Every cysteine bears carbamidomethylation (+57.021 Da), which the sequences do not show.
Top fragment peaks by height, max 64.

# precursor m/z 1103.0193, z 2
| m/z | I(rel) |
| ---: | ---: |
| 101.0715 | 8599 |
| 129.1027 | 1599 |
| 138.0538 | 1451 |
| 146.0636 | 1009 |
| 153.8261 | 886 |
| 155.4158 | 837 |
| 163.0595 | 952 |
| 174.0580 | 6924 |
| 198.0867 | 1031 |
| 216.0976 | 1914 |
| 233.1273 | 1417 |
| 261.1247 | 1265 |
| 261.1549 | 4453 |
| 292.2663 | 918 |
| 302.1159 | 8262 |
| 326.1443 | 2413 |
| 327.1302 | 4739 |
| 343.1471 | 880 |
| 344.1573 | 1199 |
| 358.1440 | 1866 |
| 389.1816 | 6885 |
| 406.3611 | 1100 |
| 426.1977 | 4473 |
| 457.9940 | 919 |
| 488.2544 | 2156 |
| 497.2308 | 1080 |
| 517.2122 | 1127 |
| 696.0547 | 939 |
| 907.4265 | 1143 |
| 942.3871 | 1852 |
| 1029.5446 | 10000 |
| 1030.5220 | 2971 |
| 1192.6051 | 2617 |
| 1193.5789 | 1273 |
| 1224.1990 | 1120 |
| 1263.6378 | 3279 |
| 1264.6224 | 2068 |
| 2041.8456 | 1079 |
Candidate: [Acetyl]-MQSQPDNVAYPMELQAVNK
Posterior probability: 0.90
Mods: acetylation on the N-terminus
Matched intensity: 72%
Annotated peaks: {"y2": 261.1549, "y9": 1029.5446, "y10": 1192.6051, "y11": 1263.6378, "b1": 174.0580, "b2": 302.1159, "b4": 517.2122, "b8": 942.3871, "y1-H2O": 129.1027, "a1": 146.0636, "internal QS-H2O": 198.0867, "internal QS": 216.0976, "internal YP-CO": 233.1273, "internal YP": 261.1247, "internal QSQ-H2O": 326.1443, "internal PDN": 327.1302, "internal QSQ": 344.1573, "internal PME": 358.1440, "internal PDNV": 426.1977, "internal PDNVA": 497.2308, "immonium Q": 101.0715}

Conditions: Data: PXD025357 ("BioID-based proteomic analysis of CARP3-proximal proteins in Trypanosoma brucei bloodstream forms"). Derived from Trypanosoma brucei. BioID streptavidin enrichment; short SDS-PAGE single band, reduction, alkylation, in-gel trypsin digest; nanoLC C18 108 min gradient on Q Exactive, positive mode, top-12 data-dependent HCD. Digestion enzyme: trypsin. MS instrument: Q Exactive. Fragments with a clear isotope pattern were recalculated as singly charged ions.